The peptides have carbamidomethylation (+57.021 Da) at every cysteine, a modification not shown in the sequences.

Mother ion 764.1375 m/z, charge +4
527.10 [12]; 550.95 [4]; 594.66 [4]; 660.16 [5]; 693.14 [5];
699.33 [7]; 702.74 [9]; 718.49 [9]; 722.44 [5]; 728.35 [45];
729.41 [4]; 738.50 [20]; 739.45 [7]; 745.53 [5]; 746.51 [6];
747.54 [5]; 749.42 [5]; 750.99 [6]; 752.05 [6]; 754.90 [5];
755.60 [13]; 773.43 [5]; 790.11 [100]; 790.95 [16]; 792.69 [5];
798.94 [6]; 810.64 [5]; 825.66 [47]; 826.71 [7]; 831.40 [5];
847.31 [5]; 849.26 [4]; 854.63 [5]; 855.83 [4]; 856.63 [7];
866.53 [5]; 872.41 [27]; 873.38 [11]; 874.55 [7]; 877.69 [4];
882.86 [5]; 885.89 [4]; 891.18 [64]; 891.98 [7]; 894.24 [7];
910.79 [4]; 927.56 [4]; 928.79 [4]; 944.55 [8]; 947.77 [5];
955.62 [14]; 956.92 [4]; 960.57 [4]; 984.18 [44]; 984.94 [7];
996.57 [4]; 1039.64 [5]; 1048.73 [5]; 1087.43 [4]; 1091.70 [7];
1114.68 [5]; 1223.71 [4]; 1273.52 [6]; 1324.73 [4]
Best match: WGMIGDLVSQGEMAPEDVTAELLLTHIK
Estimated confidence: strong, 90%
Other candidates: none in contention
Chemical formula: C135H217N33O43S2; Precursor error: -1.3 ppm; Explained intensity: 61%; Bond coverage: 8 of 27; Precursor neutral mass: 3052.521 Da; Stretches of unproven order: W1-D6, S9-Q10, P15-K28
Fragment assignments: {"790.11": "y14 2+", "891.18": "y16 2+", "825.66": "y15 2+", "728.35": "y20 3+", "984.18": "y18 2+", "872.41": "b8", "738.50": "b14 2+", "955.62": "y17 2+", "527.10": "y14 3+ or b5-H2O", "873.38": "b8 isotope", "702.74": "b13 2+", "1091.70": "y20 2+", "1273.52": "b12", "773.43": "b7", "660.16": "b6", "1087.43": "b10"}

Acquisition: Material from Magallana gigas was analysed. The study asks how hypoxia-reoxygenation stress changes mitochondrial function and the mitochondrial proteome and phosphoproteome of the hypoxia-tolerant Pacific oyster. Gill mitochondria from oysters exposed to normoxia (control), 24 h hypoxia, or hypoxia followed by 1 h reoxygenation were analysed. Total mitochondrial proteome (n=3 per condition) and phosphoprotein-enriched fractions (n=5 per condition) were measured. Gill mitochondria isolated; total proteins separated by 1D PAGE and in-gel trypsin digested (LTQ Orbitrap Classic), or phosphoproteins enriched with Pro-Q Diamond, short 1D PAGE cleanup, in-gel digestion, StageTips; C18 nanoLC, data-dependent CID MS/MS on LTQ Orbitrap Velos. The sample: material: gill mitochondria; extract: phosphoprotein-enriched mitochondrial proteins. Digested with trypsin. Fragments were measured at unit resolution, so match them within 0.5 m/z.